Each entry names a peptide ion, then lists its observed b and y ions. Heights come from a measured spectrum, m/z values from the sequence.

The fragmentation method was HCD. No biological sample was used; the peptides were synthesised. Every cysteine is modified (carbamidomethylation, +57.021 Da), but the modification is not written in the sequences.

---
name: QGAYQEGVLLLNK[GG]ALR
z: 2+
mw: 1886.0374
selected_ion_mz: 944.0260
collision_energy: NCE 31
mzs: [175.119, 186.087, 257.124, 288.203, 359.240, 420.188, 548.246, 601.378, 605.885, 670.406, 677.289, 715.421, 734.310, 734.436, 815.967, 828.505, 833.379, 851.486, 941.589, 946.463, 1054.673, 1059.547, 1153.742, 1210.763, 1339.806, 1467.864, 1630.927]
intensities: [130, 120, 340, 60, 110, 190, 60, 110, 10, 20, 70, 410, 40, 30, 50, 610, 80, 20, 670, 70, 1000, 40, 180, 850, 540, 290, 100]
annotation: ["y1", "b2", "b3", "y2", "y3", "b4", "b5", "y4", "y10^2", "y11^2", "b6", "y5", "b7", "y12^2", "y13^2", "y6", "b8", "y14^2", "y7", "b9", "y8", "b10", "y9", "y10", "y11", "y12", "y13"]

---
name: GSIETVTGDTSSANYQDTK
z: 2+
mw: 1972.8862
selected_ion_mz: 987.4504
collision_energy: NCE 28
mzs: [147.113, 248.160, 258.145, 363.187, 387.187, 488.235, 491.246, 587.304, 654.309, 688.351, 694.302, 743.836, 745.373, 768.352, 794.360, 839.389, 858.882, 860.400, 926.421, 961.447, 1013.453, 1114.501, 1229.528, 1286.550, 1387.597, 1486.666, 1587.713]
intensities: [20, 110, 60, 130, 160, 180, 200, 150, 120, 120, 20, 20, 10, 180, 20, 130, 20, 30, 240, 50, 300, 250, 200, 750, 1000, 180, 110]
annotation: ["y1", "y2", "b3", "y3", "b4", "b5", "y4", "b6", "y5", "b7", "y13^2", "y14^2", "b8", "y6", "y15^2", "y7", "y16^2", "b9", "y8", "b10", "y9", "y10", "y11", "y12", "y13", "y14", "y15"]

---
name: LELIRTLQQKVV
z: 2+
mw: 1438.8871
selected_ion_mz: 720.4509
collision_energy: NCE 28
mzs: [217.155, 243.134, 345.250, 356.218, 473.308, 484.300, 548.330, 599.388, 601.367, 612.377, 625.403, 661.911, 726.451, 839.535, 967.594, 971.600, 1095.652, 1223.747]
intensities: [30, 100, 50, 50, 20, 20, 30, 40, 10, 180, 40, 1000, 10, 90, 150, 20, 180, 50]
annotation: ["y2", "b2", "y3", "b3", "y4", "b8^2", "b9^2", "y10^2", "y5", "b10^2", "b5", "b11^2", "b6", "b7", "b8", "y8", "b9", "b10"]

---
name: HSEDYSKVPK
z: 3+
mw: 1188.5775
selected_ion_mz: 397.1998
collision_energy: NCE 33
mzs: [147.113, 225.098, 244.166, 279.684, 343.234, 354.141, 361.216, 469.168, 473.717, 526.767, 558.361, 632.231, 719.263, 847.358]
intensities: [220, 330, 1000, 60, 190, 130, 50, 800, 60, 60, 160, 160, 160, 100]
annotation: ["y1", "b2", "y2", "y5^2", "y3", "b3", "y6^2", "b4", "b8^2", "y9^2", "y5", "b5", "b6", "b7"]

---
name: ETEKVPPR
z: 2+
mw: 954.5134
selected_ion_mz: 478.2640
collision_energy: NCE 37
mzs: [175.119, 231.098, 272.172, 298.698, 369.224, 413.743, 468.293, 587.304, 596.388, 725.430, 826.478]
intensities: [250, 40, 90, 40, 1000, 40, 410, 30, 240, 180, 20]
annotation: ["y1", "b2", "y2", "y5^2", "y3", "y7^2", "y4", "b5", "y5", "y6", "y7"]